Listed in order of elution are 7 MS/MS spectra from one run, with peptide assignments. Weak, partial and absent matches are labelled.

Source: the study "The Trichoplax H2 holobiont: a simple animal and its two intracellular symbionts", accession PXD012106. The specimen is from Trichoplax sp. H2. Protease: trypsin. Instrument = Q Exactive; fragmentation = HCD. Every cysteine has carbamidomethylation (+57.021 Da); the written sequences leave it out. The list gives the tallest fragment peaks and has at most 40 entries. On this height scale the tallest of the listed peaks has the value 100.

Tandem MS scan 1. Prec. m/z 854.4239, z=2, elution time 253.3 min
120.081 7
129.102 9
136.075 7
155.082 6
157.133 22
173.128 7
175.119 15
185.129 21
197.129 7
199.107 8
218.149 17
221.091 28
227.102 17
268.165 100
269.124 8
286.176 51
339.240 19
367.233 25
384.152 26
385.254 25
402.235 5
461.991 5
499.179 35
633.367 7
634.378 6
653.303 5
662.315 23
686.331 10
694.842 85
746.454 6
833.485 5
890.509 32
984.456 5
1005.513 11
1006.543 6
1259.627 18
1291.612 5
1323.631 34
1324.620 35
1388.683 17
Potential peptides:
1. YGVPGNDN[Deamidated]GSIFTPIR	0.75
2. YGVPGN[Deamidated]DNGSIFTPIR	0.15
Observed mass: 1706.833 Da
Labelled peaks for the first candidate: 120.08 imm. F | 136.08 imm. Y | 175.12 y1 | 221.09 b2 | 269.12 int(PGN) | 384.15 int(PGND) | 385.25 y3 | 499.18 int(PGNDN[Deamidated]) | 633.37 y5 | 686.33 y13-NH3²⁺ | 694.84 y13²⁺ | 746.45 y6 | 833.49 y7 | 890.51 y8 | 1291.61 y12 | 1388.68 y13

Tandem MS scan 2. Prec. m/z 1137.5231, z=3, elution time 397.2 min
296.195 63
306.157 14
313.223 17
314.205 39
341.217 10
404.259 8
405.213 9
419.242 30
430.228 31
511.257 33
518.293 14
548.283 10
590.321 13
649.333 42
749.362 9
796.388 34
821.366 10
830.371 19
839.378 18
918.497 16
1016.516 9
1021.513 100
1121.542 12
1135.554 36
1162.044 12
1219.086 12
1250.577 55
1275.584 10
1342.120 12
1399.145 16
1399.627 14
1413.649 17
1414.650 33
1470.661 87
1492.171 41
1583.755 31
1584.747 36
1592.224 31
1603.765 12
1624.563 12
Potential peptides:
1. VGAIDADKDWSSNFTSMLGYDNPQFTELMR at M+2	0.85
Observed mass: 3409.547 Da (M+2 peak)
Labelled peaks: 306.16 y2 | 313.22 a4 | 341.22 b4 | 419.24 y3 | 511.26 y8²⁺ | 548.28 y4 | 649.33 y5 | 796.39 y6 | 839.38 b16-NH3²⁺ | 1021.51 y8 | 1135.55 y9 | 1250.58 y10 | 1413.65 y11 | 1414.65 y11 M+1 | 1470.66 y12 | 1583.76 y13 | 1584.75 y13 M+1

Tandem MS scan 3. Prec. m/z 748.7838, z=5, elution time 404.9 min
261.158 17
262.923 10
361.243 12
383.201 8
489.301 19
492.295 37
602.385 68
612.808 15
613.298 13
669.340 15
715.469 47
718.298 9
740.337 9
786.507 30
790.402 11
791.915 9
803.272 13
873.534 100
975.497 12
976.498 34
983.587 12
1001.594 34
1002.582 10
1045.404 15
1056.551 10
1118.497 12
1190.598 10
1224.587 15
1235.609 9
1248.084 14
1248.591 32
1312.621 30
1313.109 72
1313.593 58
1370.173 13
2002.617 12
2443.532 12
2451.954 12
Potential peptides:
1. IFQNIGVHDAEILELDERDDGDEIQSALLQLTK at M+2	0.90
Observed mass: 3738.883 Da (M+2 peak)
Labelled peaks: 261.16 b2 | 361.24 y3 | 489.30 y4 | 492.30 y9-H2O²⁺ | 602.39 y5 | 612.81 b11²⁺ | 669.34 b12²⁺ | 715.47 y6 | 786.51 y7 | 790.40 b14²⁺ | 873.53 y8 | 983.59 y9-H2O | 1001.59 y9 | 1224.59 b11 | 1248.08 b22²⁺ | 1248.59 b22²⁺ M+1 | 1312.62 b23²⁺

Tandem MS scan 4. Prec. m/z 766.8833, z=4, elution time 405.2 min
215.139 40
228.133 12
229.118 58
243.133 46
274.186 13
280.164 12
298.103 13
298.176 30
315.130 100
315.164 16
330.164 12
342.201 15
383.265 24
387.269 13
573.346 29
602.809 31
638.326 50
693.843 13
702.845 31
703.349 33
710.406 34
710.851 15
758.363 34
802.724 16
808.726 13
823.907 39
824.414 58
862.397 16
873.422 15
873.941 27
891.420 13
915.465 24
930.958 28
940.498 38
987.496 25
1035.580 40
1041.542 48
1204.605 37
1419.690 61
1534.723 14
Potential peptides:
1. NAEIGNKDFTLDVLEEAYTTEHWLVR at M+1	0.98
Observed mass: 3063.504 Da (M+1 peak)
Labelled peaks: 215.14 int(TL) | 229.12 int(LD) | 243.13 int(EI) | 274.19 y2 | 298.10 b3-NH3 | 315.13 b3 | 330.16 int(TLD) | 342.20 int(VLE) | 387.27 y3 | 573.35 y4 | 602.81 y9²⁺ | 638.33 y10²⁺ | 693.84 y11-H2O²⁺ | 702.85 y11²⁺ | 703.35 y11²⁺ M+1 | 710.41 y5 | 758.36 y12-H2O²⁺ | 823.91 y13²⁺ | 824.41 y13²⁺ M+1 | 930.96 y15²⁺ | 940.50 y7 | 987.50 y16²⁺ | 1041.54 y8 | 1204.61 y9

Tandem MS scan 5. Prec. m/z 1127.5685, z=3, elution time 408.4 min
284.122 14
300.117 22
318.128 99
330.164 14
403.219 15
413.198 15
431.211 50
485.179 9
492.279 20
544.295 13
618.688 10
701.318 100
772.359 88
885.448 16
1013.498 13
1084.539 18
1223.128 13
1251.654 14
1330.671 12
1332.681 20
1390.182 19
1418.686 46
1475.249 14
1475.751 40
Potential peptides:
1. TTDLLGDYGGFELLSLTKEELAQIAPGEENR at M+1	0.90
Observed mass: 3379.684 Da (M+1 peak)
Labelled peaks: 284.12 int(PGE) | 300.12 b3-H2O | 318.13 b3 | 330.16 int(TDL) | 403.22 a4 | 413.20 b4-H2O | 431.21 b4 | 544.30 b5 | 701.32 y6 | 772.36 y7 | 885.45 y8 | 1013.50 y9 | 1084.54 y10 | 1332.68 y24²⁺ | 1390.18 y25²⁺ | 1418.69 y26²⁺ | 1475.25 y27²⁺ | 1475.75 y27²⁺ M+1

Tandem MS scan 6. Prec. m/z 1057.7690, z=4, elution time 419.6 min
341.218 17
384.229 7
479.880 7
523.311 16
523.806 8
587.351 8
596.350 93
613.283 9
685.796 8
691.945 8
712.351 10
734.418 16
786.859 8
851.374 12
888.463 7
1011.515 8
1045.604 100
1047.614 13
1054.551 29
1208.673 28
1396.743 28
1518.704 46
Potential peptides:
1. NLIGVDYIGM[Oxidation]GADYDGVSYVPTGLEDVSTYPTLFAELVR at M+2	0.60
Observed mass: 4227.047 Da (M+2 peak)
Labelled peaks: 341.22 b3 | 523.31 y9²⁺ | 587.35 y5 | 613.28 int(PTGLED) | 734.42 y6 | 1045.60 y9 | 1054.55 y19²⁺ | 1208.67 y10 | 1396.74 y12

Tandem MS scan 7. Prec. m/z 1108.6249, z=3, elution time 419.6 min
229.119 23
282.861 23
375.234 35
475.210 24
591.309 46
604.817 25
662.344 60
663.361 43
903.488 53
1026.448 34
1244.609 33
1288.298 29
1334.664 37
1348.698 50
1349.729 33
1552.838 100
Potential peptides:
1. KGLITDILEENVVQPLLVSSSAIQLASETVR at M+1	0.60
Observed mass: 3322.853 Da (M+1 peak)
Labelled peaks: 229.12 int(DI) | 375.23 y3 | 591.31 y5 | 662.34 y6 | 663.36 b12²⁺ | 903.49 y8 | 1348.70 y13 | 1552.84 b14